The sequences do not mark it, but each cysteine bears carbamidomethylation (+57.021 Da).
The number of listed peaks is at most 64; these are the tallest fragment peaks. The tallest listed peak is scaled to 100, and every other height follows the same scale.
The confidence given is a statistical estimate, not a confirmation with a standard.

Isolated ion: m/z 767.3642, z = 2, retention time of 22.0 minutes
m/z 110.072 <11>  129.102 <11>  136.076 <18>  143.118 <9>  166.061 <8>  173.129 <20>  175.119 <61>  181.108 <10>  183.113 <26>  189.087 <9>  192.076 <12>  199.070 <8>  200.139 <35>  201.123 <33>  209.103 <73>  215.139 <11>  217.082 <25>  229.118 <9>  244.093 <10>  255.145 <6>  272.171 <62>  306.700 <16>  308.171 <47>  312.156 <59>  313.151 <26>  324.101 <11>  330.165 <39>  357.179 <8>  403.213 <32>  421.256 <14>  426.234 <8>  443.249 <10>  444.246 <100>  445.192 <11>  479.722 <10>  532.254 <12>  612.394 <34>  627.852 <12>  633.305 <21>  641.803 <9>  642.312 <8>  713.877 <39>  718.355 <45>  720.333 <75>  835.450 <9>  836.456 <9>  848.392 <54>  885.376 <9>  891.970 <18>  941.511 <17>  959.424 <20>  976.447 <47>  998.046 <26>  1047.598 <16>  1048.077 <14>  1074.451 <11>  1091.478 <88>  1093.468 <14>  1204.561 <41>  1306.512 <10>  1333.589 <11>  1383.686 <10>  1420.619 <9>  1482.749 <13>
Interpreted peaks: 175.12 is y1; 272.17 is y2; 403.21 is y3; 532.25 is y4; 633.31 is y5; 720.33 is y6; 848.39 is y7; 976.45 is y8; 1091.48 is y9; 1204.56 is y10; 201.12 is b2; 330.17 is b3; 443.25 is b4; 255.15 is y2-17; 959.42 is y8-17; 479.72 is y8-18(2+); 1074.45 is y9-17; 183.11 is b2-18; 312.16 is b3-18; 173.13 is a2; 189.09 is int ST; 199.07 is int SE-18; 217.08 is int SE; 229.12 is int LD; 244.09 is int DQ; 357.18 is int LDQ; 445.19 is int SELD
Likeliest peptide: LSELDQQSTEMPR
Posterior probability: 0.99
Modifications: none | Monoisotopic mass: 1532.7141 Da | From protein: Double-stranded RNA-binding protein Staufen homolog 1 (STAU1, O95793) | Residues whose order the peaks leave open: L1-S2

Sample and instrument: Organism: Homo sapiens. Conditions of this sample: run type: fraction series; strain: Hep3B; material: cells; health: hepatocellular carcinoma; method: Q Exactive, data-dependent LC-MS/MS; fraction: fraction 20. MS/MS fragmentation: HCD.